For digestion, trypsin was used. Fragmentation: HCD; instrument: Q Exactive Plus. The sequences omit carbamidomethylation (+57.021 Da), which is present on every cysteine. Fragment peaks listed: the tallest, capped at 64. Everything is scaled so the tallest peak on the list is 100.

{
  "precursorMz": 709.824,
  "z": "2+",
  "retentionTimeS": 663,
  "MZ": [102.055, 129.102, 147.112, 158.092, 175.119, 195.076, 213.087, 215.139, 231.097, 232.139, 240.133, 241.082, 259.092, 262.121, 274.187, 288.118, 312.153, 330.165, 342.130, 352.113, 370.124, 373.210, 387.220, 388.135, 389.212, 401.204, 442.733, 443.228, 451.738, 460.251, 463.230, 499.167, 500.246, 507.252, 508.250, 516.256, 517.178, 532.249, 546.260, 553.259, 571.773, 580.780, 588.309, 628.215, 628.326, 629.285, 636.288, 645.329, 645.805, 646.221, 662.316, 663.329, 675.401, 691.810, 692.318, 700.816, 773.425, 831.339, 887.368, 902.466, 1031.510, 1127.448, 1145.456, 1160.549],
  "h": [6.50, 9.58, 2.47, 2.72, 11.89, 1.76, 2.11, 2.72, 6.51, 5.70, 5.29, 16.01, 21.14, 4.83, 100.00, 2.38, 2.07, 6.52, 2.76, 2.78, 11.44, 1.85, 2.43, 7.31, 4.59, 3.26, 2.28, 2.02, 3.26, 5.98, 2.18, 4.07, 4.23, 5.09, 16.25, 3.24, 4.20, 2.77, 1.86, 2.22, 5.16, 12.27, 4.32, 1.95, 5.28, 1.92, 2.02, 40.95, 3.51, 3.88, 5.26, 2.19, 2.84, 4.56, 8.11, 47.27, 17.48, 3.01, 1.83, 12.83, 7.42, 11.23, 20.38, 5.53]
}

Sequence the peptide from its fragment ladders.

Precursor (2+) at m/z 709.824: neutral mass 1417.633 Da.

y fragments, read from the C-terminus, starting with one water and one proton (19.018):
y1 175.119: +156.101 = R
y2 274.187: +99.068 = V
y3 389.212: +115.025 = D
y4 460.251: +71.039 = A
y5 588.309: +128.058 = Q
y6 645.329: +57.020 = G
y7 773.425: +128.096 = K
y8 902.466: +129.041 = E
y9 1031.510: +129.044 = E
y10 1160.549: +129.039 = E
Last y -> MH+ (whole peptide): 258.09 = perhaps E + E

b series from the N-terminal end, starting value H+ (1.007):
b2 259.092: +258.085 = perhaps E + E
b3 388.135: +129.043 = E
b4 517.178: +129.043 = E
b5 646.221: +129.043 = E
b7 831.339: +185.118 = a gap, perhaps G + K
b? 1145.456: +314.117 = residues not identified by this step
How far from the last b ion to MH+ minus water? 255.17 = a gap, perhaps R + V

These steps get as far as [258.085]EEEKGQADVR, leaving the gaps open.

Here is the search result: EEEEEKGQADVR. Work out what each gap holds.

EE weighs 258.085, for the gap of 258.085.
Total: 1417.632 Da calculated, 1417.633 Da from the precursor.

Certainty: 99%
Assignments: {"102.055": "a1+", "158.092": "y1-NH3+", "175.119": "y1+", "231.097": "a2+", "241.082": "b2-H2O+", "259.092": "b2+", "274.187": "y2+", "370.124": "b3-H2O+", "387.220": "y7++", "388.135": "b3+", "389.212": "y3+", "442.733": "y8-H2O++", "443.228": "y4-NH3+", "451.738": "y8++", "460.251": "y4+", "499.167": "b4-H2O+", "507.252": "y9-H2O++", "516.256": "y9++", "517.178": "b4+", "571.773": "y10-H2O++", "580.780": "y10++", "588.309": "y5+", "628.215": "b5-H2O+", "645.329": "y6+", "646.221": "b5+", "700.816": "prec-H2O++", "773.425": "y7+", "831.339": "b7+", "902.466": "y8+", "1031.510": "y9+", "1127.448": "b10-H2O+", "1145.456": "b10+", "1160.549": "y10+"}